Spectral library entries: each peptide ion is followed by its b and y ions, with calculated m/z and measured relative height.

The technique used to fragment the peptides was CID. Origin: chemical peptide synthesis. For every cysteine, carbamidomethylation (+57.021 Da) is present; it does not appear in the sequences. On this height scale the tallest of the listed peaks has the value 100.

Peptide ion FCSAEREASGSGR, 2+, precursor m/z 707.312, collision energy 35
232.14 2 y2
308.11 24 b2
319.17 11 y3
332.16 1 y7^2+
376.16 20 b6^2+
376.19 20 y4
395.14 8 b3
410.21 100 y8^2+
463.23 34 y5
466.18 3 b4
474.73 8 y9^2+
476.20 1 b8^2+
519.72 2 b9^2+
534.26 98 y6
553.76 48 y11^2+
591.75 4 b11^2+
595.22 11 b5
620.26 2 b12^2+
633.78 19 y12^2+
663.31 74 y7
751.32 25 b6
819.41 14 y8
880.36 57 b7
948.45 4 y9
951.40 33 b8
1038.43 19 b9
1095.45 14 b10
1106.52 4 y11
1182.48 12 b11
1239.51 33 b12

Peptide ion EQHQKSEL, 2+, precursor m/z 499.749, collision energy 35
258.11 13 b2
261.14 4 y2
262.12 1 b4^2+
326.16 5 b5^2+
348.18 5 y3
371.20 55 y6^2+
395.17 17 b3
434.20 100 b7^2+
435.23 33 y7^2+
476.27 31 y4
523.23 4 b4
604.33 21 y5
651.32 6 b5
738.35 5 b6
741.39 32 y6
867.40 6 b7
869.45 2 y7

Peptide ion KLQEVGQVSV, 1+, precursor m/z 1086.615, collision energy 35
304.19 1 y3
370.24 1 b3
432.25 1 y4
489.27 1 y5
499.29 3 b4
588.34 1 y6
598.36 15 b5
655.38 7 b6
717.38 1 y7
783.44 22 b7
845.44 3 y8
882.50 100 b8
958.52 3 y9
969.54 30 b9